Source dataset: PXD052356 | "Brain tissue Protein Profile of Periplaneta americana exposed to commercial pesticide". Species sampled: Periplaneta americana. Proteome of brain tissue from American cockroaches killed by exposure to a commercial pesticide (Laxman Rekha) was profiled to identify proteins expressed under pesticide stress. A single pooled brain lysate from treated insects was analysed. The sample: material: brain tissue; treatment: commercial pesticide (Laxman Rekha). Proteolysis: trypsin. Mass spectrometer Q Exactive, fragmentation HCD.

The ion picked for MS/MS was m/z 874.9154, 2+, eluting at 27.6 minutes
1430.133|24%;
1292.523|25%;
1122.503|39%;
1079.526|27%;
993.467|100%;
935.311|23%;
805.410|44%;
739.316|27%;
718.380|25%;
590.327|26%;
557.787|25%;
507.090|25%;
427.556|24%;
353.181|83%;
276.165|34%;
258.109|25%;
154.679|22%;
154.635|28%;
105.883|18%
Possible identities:
* QLQEQEGMSQQSVTR [90%]
Chemical formula: C69H117N23O28S
Monoisotopic mass: 1747.8159 Da
Intensity explained: 63%
Cleavages seen: 6 of 14
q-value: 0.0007
Measured neutral mass: 1747.816 Da
Order not fixed by the main ion series: Q1-Q5, G7-M8, Q11-V13, T14-R15
Identified fragments:
  258.109 int. QE
  276.165 y2
  353.181 b3-17
  590.327 y5
  718.380 y6
  739.316 b6-17
  805.410 y7
  993.467 y9
  1122.503 y10